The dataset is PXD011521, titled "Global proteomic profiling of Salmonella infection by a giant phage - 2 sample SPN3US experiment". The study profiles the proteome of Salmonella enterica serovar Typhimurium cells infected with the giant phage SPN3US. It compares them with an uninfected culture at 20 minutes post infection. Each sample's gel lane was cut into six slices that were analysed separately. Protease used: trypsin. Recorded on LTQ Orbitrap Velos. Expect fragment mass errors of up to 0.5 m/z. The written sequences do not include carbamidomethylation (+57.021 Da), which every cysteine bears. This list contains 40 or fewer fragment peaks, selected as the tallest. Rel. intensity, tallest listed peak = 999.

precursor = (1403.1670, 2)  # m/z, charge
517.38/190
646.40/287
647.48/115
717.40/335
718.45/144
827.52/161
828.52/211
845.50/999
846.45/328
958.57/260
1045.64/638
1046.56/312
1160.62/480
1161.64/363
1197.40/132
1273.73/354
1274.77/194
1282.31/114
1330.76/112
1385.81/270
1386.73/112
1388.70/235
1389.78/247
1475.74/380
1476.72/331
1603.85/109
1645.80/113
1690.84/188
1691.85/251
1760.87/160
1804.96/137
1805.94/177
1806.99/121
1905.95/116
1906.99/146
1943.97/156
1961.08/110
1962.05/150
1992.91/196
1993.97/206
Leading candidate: ELAVQSANSTNSQSDLDSIQAEITQR - 0.99
Precursor mass error: -8.2 ppm | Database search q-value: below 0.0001 | Observed mass: 2804.319 Da | Order not shown by the fragments: E1-L2, A3-V4, Q5-N8, I23-R26
Annotated peaks: y4 (517.38), y5 (646.40), y5 13C (647.48), y6 (717.40), y6 13C (718.45), y7-H2O (827.52), y7-NH3 (828.52), y7 (845.50), y7 13C (846.45), y8 (958.57), y9 (1045.64), y9 13C (1046.56), y10 (1160.62), y10 13C (1161.64), y22²⁺ (1197.40), y11 (1273.73), y11 13C (1274.77), y24²⁺ (1282.31), b13 (1330.76), y12 (1388.70), y13 (1475.74), y13 13C (1476.72), y14 (1603.85), b16 (1645.80), y15 (1690.84), b17 (1760.87), y16 (1804.96), y16 13C (1805.94), y17 (1905.95), y17 13C (1906.99), b19-NH3 (1943.97), b19 (1961.08), b19 13C (1962.05), y18 (1992.91), y18 13C (1993.97)